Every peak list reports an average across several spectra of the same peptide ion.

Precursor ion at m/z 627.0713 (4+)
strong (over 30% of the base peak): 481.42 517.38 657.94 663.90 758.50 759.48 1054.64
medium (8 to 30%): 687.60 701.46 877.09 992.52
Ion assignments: 517.38 -> y5, 1054.64 -> y10, 481.42 -> b4, 701.46 -> b6, 758.50 -> b7, 663.90 -> b17(3+), 687.60 -> b18(3+), 759.48 -> b7+i
Rank 1: QRPVYGGWEQHLGLEHTATTPK, good, 90%
Mods: none | Molecular formula: C112H169N33O33 | Intensity explained: 85% | Bond coverage: 6 of 21

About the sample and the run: The biological material was derived from Zea mays. Fragmentation used: HCD. Fragment masses are of low resolution, good to about 0.5 m/z.